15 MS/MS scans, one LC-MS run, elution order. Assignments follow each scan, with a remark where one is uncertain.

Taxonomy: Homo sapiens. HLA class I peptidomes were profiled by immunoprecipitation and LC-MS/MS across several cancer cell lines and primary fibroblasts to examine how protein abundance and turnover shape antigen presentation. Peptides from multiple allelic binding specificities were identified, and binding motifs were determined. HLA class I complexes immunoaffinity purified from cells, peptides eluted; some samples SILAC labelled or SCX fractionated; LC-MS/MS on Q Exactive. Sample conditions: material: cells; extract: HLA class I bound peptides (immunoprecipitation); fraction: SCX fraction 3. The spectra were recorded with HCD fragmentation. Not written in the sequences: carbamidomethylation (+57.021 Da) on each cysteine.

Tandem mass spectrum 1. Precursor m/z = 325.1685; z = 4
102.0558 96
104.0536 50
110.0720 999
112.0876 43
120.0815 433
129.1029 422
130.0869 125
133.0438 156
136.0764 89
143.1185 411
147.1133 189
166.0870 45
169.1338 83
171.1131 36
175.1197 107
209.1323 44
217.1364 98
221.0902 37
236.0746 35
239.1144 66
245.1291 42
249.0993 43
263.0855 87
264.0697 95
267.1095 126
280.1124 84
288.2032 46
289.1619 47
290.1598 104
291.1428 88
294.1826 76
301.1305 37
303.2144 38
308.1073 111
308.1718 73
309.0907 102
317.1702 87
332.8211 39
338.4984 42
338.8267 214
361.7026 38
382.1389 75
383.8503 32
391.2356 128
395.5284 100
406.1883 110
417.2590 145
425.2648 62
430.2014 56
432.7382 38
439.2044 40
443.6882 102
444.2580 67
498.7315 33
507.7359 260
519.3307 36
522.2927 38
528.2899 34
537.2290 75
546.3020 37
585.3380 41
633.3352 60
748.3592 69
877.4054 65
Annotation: 147.11 = y1 +K, 303.21 = y2 +R, 417.26 = y3 +N, 209.13 = y3 2+, 546.30 = y4 +Q[Deamidated], 633.34 = y5 +S, 317.17 = y5 2+, 748.36 = y6 +D, 877.41 = y7 +E, 439.20 = y7 2+, 507.74 = y8 2+ +H, 338.83 = y8 3+, 395.53 = y10 3+ +GI, 171.11 = b2 +LG, 129.10 = y1-H2O, 130.09 = y1-NH3, 528.29 = y4-H2O, 430.20 = y7-H2O 2+, 498.73 = y8-H2O 2+, 143.12 = a2, 239.11 = int(HE-CO), 249.10 = int(HE-H2O), 267.11 = int(HE), 308.17 = int(GIH), 382.14 = int(HED), 102.06 = Imm-E, 110.07 = Imm-H, 112.09 = Imm-R-NH3
Sequences that fit:
- LGIHEDSQ[Deamidated]NRK (prob. 98%)

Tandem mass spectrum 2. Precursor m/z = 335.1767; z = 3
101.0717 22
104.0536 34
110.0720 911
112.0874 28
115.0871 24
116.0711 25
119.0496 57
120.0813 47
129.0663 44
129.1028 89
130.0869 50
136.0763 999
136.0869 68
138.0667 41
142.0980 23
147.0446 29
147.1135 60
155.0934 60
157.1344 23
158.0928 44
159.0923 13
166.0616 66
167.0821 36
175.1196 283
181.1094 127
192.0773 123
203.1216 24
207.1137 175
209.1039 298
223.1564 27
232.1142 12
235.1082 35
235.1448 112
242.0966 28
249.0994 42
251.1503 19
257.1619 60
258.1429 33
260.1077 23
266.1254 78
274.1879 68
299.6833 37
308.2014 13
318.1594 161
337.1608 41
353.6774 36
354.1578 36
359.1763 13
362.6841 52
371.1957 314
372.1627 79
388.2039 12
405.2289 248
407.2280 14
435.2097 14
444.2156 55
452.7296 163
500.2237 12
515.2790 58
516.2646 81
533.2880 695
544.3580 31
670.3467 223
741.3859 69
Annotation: 175.12 = y1 +R, 274.19 = y2 +V, 405.23 = y3 +M, 533.29 = y4 +Q, 670.35 = y5 +H, 741.39 = y6 +A, 371.20 = y6 2+, 452.73 = y7 2+ +Y, 158.09 = y1-NH3, 257.16 = y2-NH3, 388.20 = y3-NH3, 515.28 = y4-H2O, 516.26 = y4-NH3, 362.68 = y6-NH3 2+, 444.22 = y7-NH3 2+, 235.14 = a2, 181.11 = int(AH-CO), 207.11 = int(YA-CO), 209.10 = int(AH), 232.11 = int(QM-CO), 235.11 = int(YA), 260.11 = int(QM), 266.13 = int(HQ), 337.16 = int(AHQ), 359.18 = int(QMV), 500.22 = int(YAHQ), 101.07 = Imm-Q, 104.05 = Imm-M, 110.07 = Imm-H, 112.09 = Imm-R-NH3, 136.08 = Imm-Y
Sequences that fit:
- VYAHQMVR (prob. 99%)

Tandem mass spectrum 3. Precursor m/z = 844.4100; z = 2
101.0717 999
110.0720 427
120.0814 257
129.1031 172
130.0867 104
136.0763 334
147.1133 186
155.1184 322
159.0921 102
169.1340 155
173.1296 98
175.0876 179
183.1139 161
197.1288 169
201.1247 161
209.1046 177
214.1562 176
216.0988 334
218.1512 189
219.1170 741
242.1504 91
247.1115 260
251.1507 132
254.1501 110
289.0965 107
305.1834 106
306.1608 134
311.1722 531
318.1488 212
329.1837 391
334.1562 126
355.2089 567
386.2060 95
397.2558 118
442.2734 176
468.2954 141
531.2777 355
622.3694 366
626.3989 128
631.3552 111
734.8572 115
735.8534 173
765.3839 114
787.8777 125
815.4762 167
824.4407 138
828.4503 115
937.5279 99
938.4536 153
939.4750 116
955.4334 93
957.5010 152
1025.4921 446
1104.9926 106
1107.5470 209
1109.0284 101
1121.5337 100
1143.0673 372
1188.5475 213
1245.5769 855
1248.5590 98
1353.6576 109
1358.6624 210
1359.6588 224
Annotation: 147.11 = y1 +K, 218.15 = y2 +A, 355.21 = y3 +H, 468.30 = y4 +I, 631.36 = y5 +Y, 938.45 = y7 +CF, 1025.49 = y8 +S, 1188.55 = y9 +Y, 1245.58 = y10 +G, 1358.66 = y11 +L, 201.12 = b2 +IS, 329.18 = b3 +Q, 129.10 = y1-H2O, 130.09 = y1-NH3, 734.86 = y12-H2O 2+, 183.11 = b2-H2O, 311.17 = b3-H2O, 173.13 = a2, 209.10 = int(HA), 214.16 = int(QL-CO), 216.10 = int(SQ), 242.15 = int(QL), 251.15 = int(IH), 386.21 = int(SQLG), 101.07 = Imm-Q, 110.07 = Imm-H, 120.08 = Imm-F, 136.08 = Imm-Y, 1359.66 = y11 isotope
Sequences that fit:
- ISQLGYSCFYIHAK selected as M+1 (prob. 90%)

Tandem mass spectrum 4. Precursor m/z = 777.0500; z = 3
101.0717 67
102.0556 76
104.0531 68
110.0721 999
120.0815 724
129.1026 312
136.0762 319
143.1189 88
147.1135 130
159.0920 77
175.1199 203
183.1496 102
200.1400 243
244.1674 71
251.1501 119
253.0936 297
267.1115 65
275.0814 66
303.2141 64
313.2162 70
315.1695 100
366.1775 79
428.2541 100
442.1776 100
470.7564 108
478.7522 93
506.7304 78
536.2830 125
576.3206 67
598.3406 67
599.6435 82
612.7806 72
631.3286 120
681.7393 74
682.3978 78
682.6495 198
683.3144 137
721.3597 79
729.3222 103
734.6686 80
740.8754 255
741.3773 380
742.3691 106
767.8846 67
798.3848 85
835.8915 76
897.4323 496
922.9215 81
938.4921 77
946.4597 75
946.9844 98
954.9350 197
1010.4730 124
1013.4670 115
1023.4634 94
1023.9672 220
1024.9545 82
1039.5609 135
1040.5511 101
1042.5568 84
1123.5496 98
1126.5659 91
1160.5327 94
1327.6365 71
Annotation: 147.11 = y1 +K, 303.21 = y2 +R, 682.40 = y5 +HEL, 1039.56 = y8 +VEE, 897.43 = y14 2+, 954.94 = y15 2+ +D, 1023.46 = y16 2+ +H, 682.65 = y16 3+, 536.28 = b5, 506.73 = b9 2+, 129.10 = y1-H2O, 200.14 = y3-NH3 2+, 143.12 = a2, 251.15 = int(IH), 253.09 = int(HD), 267.11 = int(EH), 366.18 = int(IHD), 102.06 = Imm-E, 104.05 = Imm-M, 110.07 = Imm-H, 120.08 = Imm-F, 136.08 = Imm-Y, 1023.97 = y16 2+ isotope
Sequences that fit:
- GIIHDPYSEFMVEEHELRK (prob. 90%)

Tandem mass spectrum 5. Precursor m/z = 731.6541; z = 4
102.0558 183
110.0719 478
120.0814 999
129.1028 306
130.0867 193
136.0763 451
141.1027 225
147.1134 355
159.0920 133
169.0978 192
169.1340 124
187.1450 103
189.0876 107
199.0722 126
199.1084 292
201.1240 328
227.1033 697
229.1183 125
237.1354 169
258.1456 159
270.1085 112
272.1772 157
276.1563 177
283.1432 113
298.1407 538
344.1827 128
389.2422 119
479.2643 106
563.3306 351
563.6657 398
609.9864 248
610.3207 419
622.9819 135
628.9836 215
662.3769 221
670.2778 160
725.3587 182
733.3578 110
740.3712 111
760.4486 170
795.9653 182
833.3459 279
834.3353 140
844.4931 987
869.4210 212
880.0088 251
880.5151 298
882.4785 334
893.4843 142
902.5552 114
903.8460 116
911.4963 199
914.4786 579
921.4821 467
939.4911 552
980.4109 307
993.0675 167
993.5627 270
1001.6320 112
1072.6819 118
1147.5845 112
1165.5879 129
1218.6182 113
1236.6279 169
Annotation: 147.11 = y1 +K, 276.16 = y2 +E, 389.24 = y3 +L, 902.56 = y8, 1001.63 = y9 +V, 760.45 = y15 2+, 795.97 = y16 2+ +A, 844.49 = y17 2+ +P, 563.33 = y17 3+, 880.01 = y18 2+ +A, 993.07 = y20 2+ +PE, 662.38 = y20 3+, 939.49 = b9, 1165.59 = b11 +PE, 1236.63 = b12 +A, 129.10 = y1-H2O, 130.09 = y1-NH3, 258.15 = y2-H2O, 199.07 = b2-H2O, 270.11 = b3-H2O, 725.36 = b7-H2O, 921.48 = b9-H2O, 1147.58 = b11-H2O, 1218.62 = b12-H2O, 102.06 = a1, 189.09 = a2, 911.50 = a9, 283.14 = int(PAGG), 298.14 = int(PEA), 479.26 = int(PAGGPV), 110.07 = Imm-H, 563.67 = y17 3+ isotope, 880.52 = y18 2+ isotope, 993.56 = y20 2+ isotope
Sequences that fit:
- ESALERGPVPEAPAGGPVHAVTVVTLLEK (prob. 90%)

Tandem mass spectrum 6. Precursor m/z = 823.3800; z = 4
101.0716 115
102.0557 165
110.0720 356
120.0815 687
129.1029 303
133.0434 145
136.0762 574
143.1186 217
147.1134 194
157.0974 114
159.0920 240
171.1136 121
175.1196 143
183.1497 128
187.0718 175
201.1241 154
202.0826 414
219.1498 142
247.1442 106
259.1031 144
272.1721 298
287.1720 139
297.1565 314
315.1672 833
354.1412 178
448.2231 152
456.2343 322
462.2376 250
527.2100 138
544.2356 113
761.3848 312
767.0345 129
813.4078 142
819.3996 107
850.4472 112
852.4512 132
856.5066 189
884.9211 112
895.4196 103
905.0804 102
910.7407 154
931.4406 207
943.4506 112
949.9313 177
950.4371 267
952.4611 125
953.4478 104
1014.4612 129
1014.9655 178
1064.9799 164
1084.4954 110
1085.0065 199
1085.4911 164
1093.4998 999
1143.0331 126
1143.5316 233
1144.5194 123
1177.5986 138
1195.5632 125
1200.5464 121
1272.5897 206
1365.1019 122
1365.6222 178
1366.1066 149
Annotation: 175.12 = y1 +R, 456.23 = y4 +HSG, 448.22 = y9 2+, 952.46 = y10 +G, 761.38 = y14 2+, 949.93 = y17 2+ +MMD, 1014.46 = y18 2+ +E, 1064.98 = y19 2+ +T, 1093.50 = y20 2+ +G, 1143.03 = y21 2+ +V, 1200.55 = y22 2+ +N[Deamidated], 1272.59 = y24 2+ +SG, 1365.62 = y26 2+ +GE, 910.74 = y26 3+, 202.08 = b2 +NS, 315.17 = b3 +L, 462.24 = b4 +F, 1084.50 = y20-H2O 2+, 297.16 = b3-H2O, 1144.52 = b12-H2O, 287.17 = a3, 129.10 = int(VG-CO), 143.12 = int(GL-CO), 157.10 = int(VG), 171.11 = int(GL), 187.07 = int(GE), 201.12 = int(SL), 219.15 = int(FV-CO), 247.14 = int(FV), 102.06 = Imm-E, 110.07 = Imm-H, 120.08 = Imm-F, 159.09 = Imm-W, 950.44 = y17 2+ isotope, 1014.97 = y18 2+ isotope, 1085.01 = y20-H2O 2+ isotope, 1143.53 = y21 2+ isotope
Sequences that fit:
- NSLFVGESGN[Deamidated]VGTEMMDNRIWGPGGLDHSGR (prob. 85%)
- NSLFVGESGNVGTEMMDN[Deamidated]RIWGPGGLDHSGR (prob. 10%)

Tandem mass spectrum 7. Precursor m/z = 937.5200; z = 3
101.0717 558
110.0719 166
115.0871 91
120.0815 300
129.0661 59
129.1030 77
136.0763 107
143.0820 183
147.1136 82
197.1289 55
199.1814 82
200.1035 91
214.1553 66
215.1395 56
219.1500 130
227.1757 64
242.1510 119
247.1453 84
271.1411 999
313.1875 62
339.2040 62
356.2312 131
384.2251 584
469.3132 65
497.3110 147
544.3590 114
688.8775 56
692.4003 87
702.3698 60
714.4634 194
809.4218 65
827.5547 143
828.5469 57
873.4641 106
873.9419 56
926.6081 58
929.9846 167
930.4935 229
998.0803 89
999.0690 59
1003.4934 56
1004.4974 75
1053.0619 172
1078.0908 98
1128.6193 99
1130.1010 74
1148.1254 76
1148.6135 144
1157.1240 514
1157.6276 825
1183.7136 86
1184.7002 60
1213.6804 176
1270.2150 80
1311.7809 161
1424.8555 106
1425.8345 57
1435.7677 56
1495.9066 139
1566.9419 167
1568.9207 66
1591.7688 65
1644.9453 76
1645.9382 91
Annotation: 147.11 = y1 +K, 544.36 = y5, 714.46 = y7 +GL, 827.55 = y8 +L, 926.61 = y9 +V, 1183.71 = y11 +EQ, 1311.78 = y12 +Q, 1424.86 = y13 +I, 1495.91 = y14 +A, 1566.94 = y15 +A, 998.08 = y19 2+, 1078.09 = y20 2+ +C, 1128.62 = y21 2+ +T, 1157.12 = y22 2+ +G, 1213.68 = y23 2+ +I, 1270.22 = y24 2+ +L, 143.08 = b2 +AA, 271.14 = b3 +Q, 384.23 = b4 +L, 497.31 = b5 +I, 129.10 = y1-H2O, 1148.13 = y22-H2O 2+, 1148.61 = y22-NH3 2+, 115.09 = a2, 356.23 = a4, 469.31 = a5, 129.07 = int(GA), 199.18 = int(LI-CO), 200.10 = int(AQ), 214.16 = int(QL-CO), 227.18 = int(LI), 242.15 = int(QL), 313.19 = int(AQL), 101.07 = Imm-Q, 1157.63 = y22 2+ isotope
Sequences that fit:
- AAQLIGTCSQNVAAIQEQVLGLGALRK selected as M+1 (prob. 90%)

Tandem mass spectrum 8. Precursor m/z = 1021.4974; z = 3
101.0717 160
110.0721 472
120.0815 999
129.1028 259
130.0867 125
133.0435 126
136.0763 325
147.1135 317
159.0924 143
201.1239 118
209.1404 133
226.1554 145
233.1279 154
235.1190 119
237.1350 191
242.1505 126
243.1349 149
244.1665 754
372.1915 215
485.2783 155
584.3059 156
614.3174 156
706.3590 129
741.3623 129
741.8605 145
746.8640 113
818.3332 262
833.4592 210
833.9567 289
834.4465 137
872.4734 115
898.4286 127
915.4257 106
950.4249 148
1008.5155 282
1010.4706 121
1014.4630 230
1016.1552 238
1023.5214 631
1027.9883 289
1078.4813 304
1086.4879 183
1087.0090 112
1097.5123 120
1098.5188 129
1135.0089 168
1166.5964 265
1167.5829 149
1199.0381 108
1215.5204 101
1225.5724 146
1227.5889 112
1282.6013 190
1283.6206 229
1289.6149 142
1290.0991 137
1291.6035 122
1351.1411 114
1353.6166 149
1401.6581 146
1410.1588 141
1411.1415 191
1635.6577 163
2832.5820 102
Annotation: 147.11 = y1 +K, 244.17 = y2 +P, 1166.60 = y10, 1027.99 = y17 2+, 1289.61 = y22 2+, 372.19 = b3 +[Gln->pyro-Glu]-QLF, 485.28 = b4 +L, 614.32 = b5 +E, 1008.52 = b9, 746.86 = b13 2+, 1353.62 = b23 2+, 1410.16 = b24 2+ +L, 129.10 = y1-H2O, 130.09 = y1-NH3, 226.16 = y2-H2O, 1401.66 = b24-NH3 2+, 101.07 = Imm-Q, 110.07 = Imm-H, 120.08 = Imm-F, 133.04 = Imm-C(cam)
Sequences that fit:
- [Gln->pyro-Glu]-QLFLEGSLHPCNILMCPHTCVTNLPK (prob. 90%)

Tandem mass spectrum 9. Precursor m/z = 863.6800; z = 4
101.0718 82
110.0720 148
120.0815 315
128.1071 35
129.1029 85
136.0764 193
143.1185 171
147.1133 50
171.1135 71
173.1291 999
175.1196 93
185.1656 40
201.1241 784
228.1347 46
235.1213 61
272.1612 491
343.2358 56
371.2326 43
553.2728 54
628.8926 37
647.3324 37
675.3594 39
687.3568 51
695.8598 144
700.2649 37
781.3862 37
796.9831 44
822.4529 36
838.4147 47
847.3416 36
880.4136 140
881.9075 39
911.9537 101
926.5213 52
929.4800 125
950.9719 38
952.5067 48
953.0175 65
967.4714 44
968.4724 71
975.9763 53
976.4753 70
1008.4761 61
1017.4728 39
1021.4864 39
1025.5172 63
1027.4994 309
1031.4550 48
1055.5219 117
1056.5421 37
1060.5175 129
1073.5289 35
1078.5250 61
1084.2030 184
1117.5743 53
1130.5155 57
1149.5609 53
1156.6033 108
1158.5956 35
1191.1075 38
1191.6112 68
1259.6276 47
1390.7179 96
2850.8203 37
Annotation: 175.12 = y1 +R, 553.27 = y4 +NTY, 926.52 = y7 +FLL, 1156.60 = y9 +TE, 647.33 = y10 2+ +H, 1390.72 = y11 +P, 695.86 = y11 2+, 781.39 = y13 2+ +GN, 838.41 = y14 2+ +N, 911.95 = y15 2+ +F, 975.98 = y16 2+ +Q, 1025.52 = y17 2+ +V, 1117.57 = y19 2+ +AL, 1191.11 = y20 2+ +F, 1259.63 = y21 2+ +H, 1008.48 = y25 3+, 1027.50 = y26 3+ +G, 1060.52 = y27 3+ +V, 1084.20 = y28 3+ +A, 201.12 = b2 +SL, 272.16 = b3 +A, 371.23 = b4 +V, 687.36 = y11-NH3 2+, 967.47 = y16-NH3 2+, 1073.53 = y18-NH3 2+, 173.13 = a2, 343.24 = a4, 143.12 = int(AV-CO), 171.11 = int(AV), 228.13 = int(VQ), 235.12 = int(PH), 101.07 = Imm-Q, 110.07 = Imm-H, 120.08 = Imm-F, 136.08 = Imm-Y, 976.48 = y16 2+ isotope, 1191.61 = y20 2+ isotope
Sequences that fit:
- SLAVGENDFHFALVQFNGNPHTEFLLNTYR selected as M+1 (prob. 85%)

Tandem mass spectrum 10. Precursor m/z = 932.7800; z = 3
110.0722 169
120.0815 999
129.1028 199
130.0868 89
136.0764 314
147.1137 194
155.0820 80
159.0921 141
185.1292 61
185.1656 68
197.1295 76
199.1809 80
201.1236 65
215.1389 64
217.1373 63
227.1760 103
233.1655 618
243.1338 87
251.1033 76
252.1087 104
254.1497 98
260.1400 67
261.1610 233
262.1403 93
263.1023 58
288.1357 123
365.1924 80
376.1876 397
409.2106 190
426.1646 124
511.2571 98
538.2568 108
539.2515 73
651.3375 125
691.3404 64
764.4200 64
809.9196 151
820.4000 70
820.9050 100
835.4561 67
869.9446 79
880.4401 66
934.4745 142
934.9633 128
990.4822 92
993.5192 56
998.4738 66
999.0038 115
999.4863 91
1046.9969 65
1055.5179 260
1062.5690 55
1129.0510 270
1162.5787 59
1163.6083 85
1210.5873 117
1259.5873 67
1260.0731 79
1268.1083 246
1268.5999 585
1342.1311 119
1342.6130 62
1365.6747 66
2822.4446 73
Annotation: 147.11 = y1 +K, 262.14 = y2 +D, 409.21 = y3 +F, 538.26 = y4 +E, 651.34 = y5 +L, 764.42 = y6 +L, 835.46 = y7 +A, 993.52 = y9 +GT, 820.40 = y14 2+, 869.94 = y15 2+ +V, 934.47 = y16 2+ +E, 1055.52 = y18 2+ +NQ, 1129.05 = y19 2+ +F, 1210.59 = y20 2+ +Y, 1268.11 = y21 2+ +D, 261.16 = b2 +LF, 376.19 = b3 +D, 539.25 = b4 +Y, 129.10 = y1-H2O, 130.09 = y1-NH3, 1047.00 = y18-NH3 2+, 1259.59 = y21-NH3 2+, 233.17 = a2, 511.26 = a4, 185.13 = int(AL), 199.18 = int(LL-CO), 215.14 = int(LE-CO), 227.18 = int(LL), 243.13 = int(LE), 263.10 = int(FD), 426.16 = int(FDY), 120.08 = Imm-F, 136.08 = Imm-Y, 820.91 = y14 2+ isotope, 1268.60 = y21 2+ isotope
Sequences that fit:
- LFDYFNQEVFRDNNGTALLEFDK selected as M+1 (prob. 90%)

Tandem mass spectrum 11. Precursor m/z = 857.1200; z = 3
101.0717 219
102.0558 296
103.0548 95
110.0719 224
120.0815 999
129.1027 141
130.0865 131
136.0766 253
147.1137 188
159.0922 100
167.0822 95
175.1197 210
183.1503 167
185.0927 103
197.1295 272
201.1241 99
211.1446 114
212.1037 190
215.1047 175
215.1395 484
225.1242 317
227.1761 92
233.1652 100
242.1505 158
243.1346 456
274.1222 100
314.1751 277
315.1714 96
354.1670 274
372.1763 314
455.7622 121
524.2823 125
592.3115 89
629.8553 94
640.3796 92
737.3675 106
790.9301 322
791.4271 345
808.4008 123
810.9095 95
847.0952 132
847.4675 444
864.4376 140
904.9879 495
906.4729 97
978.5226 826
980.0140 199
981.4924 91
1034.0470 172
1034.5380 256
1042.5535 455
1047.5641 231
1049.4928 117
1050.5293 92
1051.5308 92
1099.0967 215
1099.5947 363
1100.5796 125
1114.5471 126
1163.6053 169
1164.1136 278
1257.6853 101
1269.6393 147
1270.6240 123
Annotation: 175.12 = y1 +R, 640.38 = y6, 455.76 = y8 2+ +RN, 592.31 = y11 2+ +ASD, 790.93 = y15 2+, 847.47 = y16 2+ +L, 904.99 = y17 2+ +D, 978.52 = y18 2+ +F, 1042.55 = y19 2+ +Q, 1099.10 = y20 2+ +L, 1163.61 = y21 2+ +E, 243.13 = b2 +EL, 372.18 = b3 +E, 1034.05 = y19-NH3 2+, 225.12 = b2-H2O, 354.17 = b3-H2O, 102.06 = a1, 215.14 = a2, 212.10 = int(NP), 227.18 = int(LL), 242.15 = int(LQ), 101.07 = Imm-Q, 120.08 = Imm-F, 791.43 = y15 2+ isotope, 1099.59 = y20 2+ isotope, 1164.11 = y21 2+ isotope
Sequences that fit:
- ELELQFDLGNLLASDRNPPTGLR selected as M+1 (prob. 90%)

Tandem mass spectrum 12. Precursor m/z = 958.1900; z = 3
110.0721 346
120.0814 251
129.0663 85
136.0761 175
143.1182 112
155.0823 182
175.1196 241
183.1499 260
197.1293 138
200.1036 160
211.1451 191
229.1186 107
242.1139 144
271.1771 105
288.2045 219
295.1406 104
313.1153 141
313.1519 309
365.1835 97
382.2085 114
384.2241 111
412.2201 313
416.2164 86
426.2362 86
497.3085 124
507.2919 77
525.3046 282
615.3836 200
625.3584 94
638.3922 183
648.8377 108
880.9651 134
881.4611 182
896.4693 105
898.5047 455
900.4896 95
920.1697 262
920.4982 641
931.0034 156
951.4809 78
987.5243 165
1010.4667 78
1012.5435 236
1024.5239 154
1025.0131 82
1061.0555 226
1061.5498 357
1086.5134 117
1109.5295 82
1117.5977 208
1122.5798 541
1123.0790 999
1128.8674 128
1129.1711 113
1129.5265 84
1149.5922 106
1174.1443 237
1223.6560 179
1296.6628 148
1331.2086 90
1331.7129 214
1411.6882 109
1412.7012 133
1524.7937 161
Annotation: 175.12 = y1 +R, 288.20 = y2 +I, 615.38 = y5 +VVE, 898.50 = y8 +PAD, 1012.54 = y9 +N, 1149.59 = y10 +H, 1296.66 = y11 +F, 648.84 = y11 2+, 1411.69 = y12 +D, 1524.79 = y13 +I, 880.97 = y15 2+ +HV, 1061.06 = y18 2+ +FNV, 1117.60 = y19 2+ +I, 1174.14 = y20 2+ +L, 1223.66 = y21 2+ +V, 1331.21 = y24 2+ +GSA, 920.17 = y25 3+ +P, 211.15 = b2 +IP, 426.24 = b5 +GSA, 525.30 = b6 +V, 638.39 = b7 +L, 987.52 = b18 2+, 271.18 = y2-NH3, 881.46 = y8-NH3, 507.29 = b6-H2O, 183.15 = a2, 497.31 = a6, 155.08 = int(PG), 229.12 = int(ID), 242.11 = int(PGS), 313.15 = int(PGSA), 412.22 = int(PGSAV), 110.07 = Imm-H, 120.08 = Imm-F, 920.50 = y25 3+ isotope, 1061.55 = y18 2+ isotope, 1331.71 = y24 2+ isotope, 1412.70 = y12 isotope
Sequences that fit:
- IPGSAVLIFNVHVIDFHNPADVVEIR selected as M+1 (prob. 90%)

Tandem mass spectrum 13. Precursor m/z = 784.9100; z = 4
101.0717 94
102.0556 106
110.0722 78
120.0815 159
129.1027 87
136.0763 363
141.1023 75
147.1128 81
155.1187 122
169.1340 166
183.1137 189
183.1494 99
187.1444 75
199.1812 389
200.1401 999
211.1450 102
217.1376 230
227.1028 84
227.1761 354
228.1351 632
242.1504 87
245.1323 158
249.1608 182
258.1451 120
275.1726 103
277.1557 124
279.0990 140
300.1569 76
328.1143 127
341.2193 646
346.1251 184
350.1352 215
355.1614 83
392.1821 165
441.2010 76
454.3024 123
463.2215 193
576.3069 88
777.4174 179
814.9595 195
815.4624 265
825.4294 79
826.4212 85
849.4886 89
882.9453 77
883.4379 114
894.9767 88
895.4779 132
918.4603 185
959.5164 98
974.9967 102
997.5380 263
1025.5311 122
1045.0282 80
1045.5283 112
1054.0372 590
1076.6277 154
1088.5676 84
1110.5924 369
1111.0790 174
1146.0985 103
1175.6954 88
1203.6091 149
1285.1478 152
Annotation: 147.11 = y1 +K, 275.17 = y2 +Q, 777.42 = y6, 825.43 = y14 2+, 882.95 = y15 2+ +D, 918.46 = y16 2+ +A, 975.00 = y17 2+ +L, 1025.53 = y18 2+ +T, 1054.04 = y19 2+ +G, 1110.59 = y20 2+ +I, 1146.10 = y21 2+ +A, 1203.61 = y22 2+ +D, 1285.15 = y23 2+ +Y, 228.14 = b2 +NL, 341.22 = b3 +L, 454.30 = b4 +I, 129.10 = y1-H2O, 258.15 = y2-NH3, 1045.03 = y19-H2O 2+, 1045.53 = y19-NH3 2+, 200.14 = a2, 199.18 = int(LL-CO), 227.10 = int(PE), 227.18 = int(LL), 242.15 = int(IQ), 249.16 = int(LY-CO), 277.16 = int(LY), 279.10 = int(YD), 300.16 = int(DAI), 350.14 = int(YDA), 355.16 = int(QPE), 392.18 = int(LYD), 463.22 = int(LYDA), 101.07 = Imm-Q, 102.06 = Imm-E, 110.07 = Imm-H, 136.08 = Imm-Y
Sequences that fit:
- NLLILYDAIGTLADSVGHHLNQPEYIQK selected as M+1 (prob. 90%)

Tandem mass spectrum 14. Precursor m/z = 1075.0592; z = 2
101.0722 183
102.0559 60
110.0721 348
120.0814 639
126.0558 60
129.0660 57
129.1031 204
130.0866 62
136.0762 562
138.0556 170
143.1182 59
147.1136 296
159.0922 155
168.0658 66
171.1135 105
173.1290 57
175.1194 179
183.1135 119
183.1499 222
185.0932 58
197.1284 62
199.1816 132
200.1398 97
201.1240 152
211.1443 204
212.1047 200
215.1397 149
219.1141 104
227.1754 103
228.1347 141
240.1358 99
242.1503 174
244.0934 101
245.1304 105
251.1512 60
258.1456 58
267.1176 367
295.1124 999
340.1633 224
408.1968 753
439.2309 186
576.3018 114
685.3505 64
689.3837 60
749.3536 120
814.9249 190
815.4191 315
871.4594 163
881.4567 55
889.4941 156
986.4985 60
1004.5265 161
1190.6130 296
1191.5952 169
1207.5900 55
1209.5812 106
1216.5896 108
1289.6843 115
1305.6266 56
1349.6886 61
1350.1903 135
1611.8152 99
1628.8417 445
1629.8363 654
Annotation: 147.11 = y1 +K, 576.30 = y5, 689.38 = y6 +I, 889.49 = y8 +SI, 1004.53 = y9 +D, 1190.61 = y10 +W, 1289.68 = y11 +V, 1628.84 = y14 +PNQ, 814.92 = y14 2+, 871.46 = y15 2+ +L, 295.11 = b2 +YM, 408.20 = b3 +L, 129.10 = y1-H2O, 130.09 = y1-NH3, 986.50 = y9-H2O, 1611.82 = y14-NH3, 267.12 = a2, 173.13 = int(SI-CO), 183.11 = int(SI-H2O), 183.15 = int(LP-CO), 199.18 = int(LL-CO), 200.14 = int(QV-CO), 201.12 = int(SI), 211.14 = int(LP), 212.10 = int(PN), 227.18 = int(LL), 228.13 = int(QV), 340.16 = int(PNQ), 439.23 = int(PNQV), 101.07 = Imm-Q, 136.08 = Imm-Y, 159.09 = Imm-W, 815.42 = y14 2+ isotope, 1629.84 = y14 isotope
Sequences that fit:
- YMLLPNQVWDSIIQ[Deamidated]QATK (prob. 60%)
- YMLLPNQVWDSIIQQ[Deamidated]ATK (prob. 40%)

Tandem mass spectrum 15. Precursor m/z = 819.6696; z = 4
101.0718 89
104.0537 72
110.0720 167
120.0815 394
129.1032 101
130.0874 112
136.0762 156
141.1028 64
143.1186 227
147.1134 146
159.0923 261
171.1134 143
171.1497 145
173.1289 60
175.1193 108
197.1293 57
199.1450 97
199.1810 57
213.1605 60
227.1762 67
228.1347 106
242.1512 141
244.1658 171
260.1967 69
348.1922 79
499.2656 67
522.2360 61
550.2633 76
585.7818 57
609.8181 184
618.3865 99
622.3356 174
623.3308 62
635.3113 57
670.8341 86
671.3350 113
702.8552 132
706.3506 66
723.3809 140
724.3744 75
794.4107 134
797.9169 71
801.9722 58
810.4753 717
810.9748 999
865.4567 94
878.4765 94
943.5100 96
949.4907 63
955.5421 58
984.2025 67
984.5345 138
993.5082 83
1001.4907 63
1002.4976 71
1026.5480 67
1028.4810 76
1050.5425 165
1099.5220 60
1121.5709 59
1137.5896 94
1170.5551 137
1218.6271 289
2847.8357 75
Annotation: 175.12 = y1 +R, 622.34 = y6, 723.38 = y7 +T, 794.41 = y8 +A, 865.46 = y9 +A, 993.51 = y11 +GA, 1050.54 = y12 +G, 1121.57 = y13 +A, 1218.63 = y14 +P, 609.82 = y14 2+, 702.86 = y15 2+ +W, 171.11 = b2 +LG, 242.15 = b3 +A, 499.27 = b5 +WA, 1028.48 = b12, 1099.52 = b13 +A, 1170.56 = b14 +A, 706.35 = y7-NH3, 143.12 = a2, 228.13 = int(GGL), 348.19 = int(LSF), 120.08 = Imm-F, 136.08 = Imm-Y, 159.09 = Imm-W
Sequences that fit:
- LGAWAGEGTAGGAALGALSFLWPAGGAAATGGLGYR (prob. 90%)